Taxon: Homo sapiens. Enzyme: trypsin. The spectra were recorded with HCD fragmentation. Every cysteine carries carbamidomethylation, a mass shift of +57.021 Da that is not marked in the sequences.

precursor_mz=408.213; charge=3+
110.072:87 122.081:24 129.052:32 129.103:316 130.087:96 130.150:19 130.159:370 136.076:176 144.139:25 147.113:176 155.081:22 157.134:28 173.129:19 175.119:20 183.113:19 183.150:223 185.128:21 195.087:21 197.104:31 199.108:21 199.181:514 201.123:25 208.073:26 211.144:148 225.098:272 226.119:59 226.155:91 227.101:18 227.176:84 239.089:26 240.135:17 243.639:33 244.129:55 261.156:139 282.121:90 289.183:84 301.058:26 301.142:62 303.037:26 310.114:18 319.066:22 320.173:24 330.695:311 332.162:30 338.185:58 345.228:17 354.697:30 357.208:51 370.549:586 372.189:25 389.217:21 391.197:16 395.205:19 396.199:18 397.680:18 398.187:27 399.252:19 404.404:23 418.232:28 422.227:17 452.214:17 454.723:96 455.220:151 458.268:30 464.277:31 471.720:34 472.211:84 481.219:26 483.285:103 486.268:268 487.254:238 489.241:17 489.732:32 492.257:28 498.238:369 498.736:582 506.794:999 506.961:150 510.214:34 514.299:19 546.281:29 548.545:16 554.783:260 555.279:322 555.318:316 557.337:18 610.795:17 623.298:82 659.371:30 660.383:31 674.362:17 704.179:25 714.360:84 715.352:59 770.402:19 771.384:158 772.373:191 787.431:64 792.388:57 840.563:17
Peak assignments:
ion	m/z
immonium H	110.072
y1-H2O	129.103
y1-NH3	130.087
y1	147.113
a2	199.181
b2	227.176
y4++	244.129
y2	261.156
internal-SHG	282.121
y5-NH3++	301.142
internal-ISH-H2O	320.173
internal-ISH	338.185
y3-H2O	372.189
internal-ISHG	395.205
y8++	455.220
y4	487.254
y9-H2O++	489.732
y9++	498.736
y10-H2O++	546.281
y10++	555.279
y6	715.352
y7	772.373
Leading candidate: LISHGPMPQ(deam)NK
Posterior probability: 90%
Competing matches: LISHGPMPQN(deam)K - 5%
Localization is not certain.
PTMs: deamidation on Q9
Molecular formula: C53H87N15O16S
Matched intensity: 33%
Bond coverage: 8 of 10
Protein: Ameloblastin (AMBN, Q9NP70)
Position in protein: 223-233
Residues whose order the peaks leave open: P6-M7, P8-Q9